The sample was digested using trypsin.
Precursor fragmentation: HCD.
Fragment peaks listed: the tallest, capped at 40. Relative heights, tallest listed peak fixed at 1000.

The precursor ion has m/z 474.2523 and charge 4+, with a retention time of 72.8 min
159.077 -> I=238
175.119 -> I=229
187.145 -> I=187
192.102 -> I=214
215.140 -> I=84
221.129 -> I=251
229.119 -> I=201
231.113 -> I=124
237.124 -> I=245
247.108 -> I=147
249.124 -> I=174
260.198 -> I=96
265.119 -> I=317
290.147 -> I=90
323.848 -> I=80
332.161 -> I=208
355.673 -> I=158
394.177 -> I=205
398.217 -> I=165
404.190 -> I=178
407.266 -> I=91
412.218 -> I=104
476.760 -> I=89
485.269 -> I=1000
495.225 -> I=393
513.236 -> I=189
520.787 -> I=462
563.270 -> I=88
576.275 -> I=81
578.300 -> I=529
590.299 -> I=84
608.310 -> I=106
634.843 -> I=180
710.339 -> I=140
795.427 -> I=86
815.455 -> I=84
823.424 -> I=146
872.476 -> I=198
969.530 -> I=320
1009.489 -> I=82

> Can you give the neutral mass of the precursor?
1892.980 Da = 4 × (m/z − 1.00728).

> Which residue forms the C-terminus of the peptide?
Lysine, symbol K.

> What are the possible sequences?
* YTFTIIDAPGHRDFIK	almost certain

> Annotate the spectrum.
260.20 [y2+] | 407.27 [y3+] | 815.46 [y6+] | 872.48 [y7+] | 969.53 [y8+] | 485.27 [y8++] | 323.85 [y8+++] | 520.79 [y9++] | 578.30 [y10++] | 634.84 [y11++] | 265.12 [b2+] | 513.24 [b4+] | 476.76 [y8-NH3++] | 247.11 [b2-H2O+] | 394.18 [b3-H2O+] | 495.23 [b4-H2O+] | 608.31 [b5-H2O+] | 237.12 [a2+] | 187.15 [int. TI-CO] | 215.14 [int. TI] | 221.13 [int. TF-CO] | 229.12 [int. ID] | 231.11 [int. TF-H2O] | 249.12 [int. TF] | 563.27 [int. PGHRD] | 710.34 [int. PGHRDF]

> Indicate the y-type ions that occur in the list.
y2, y3, y6, y7, y8, y9, y10 and y11.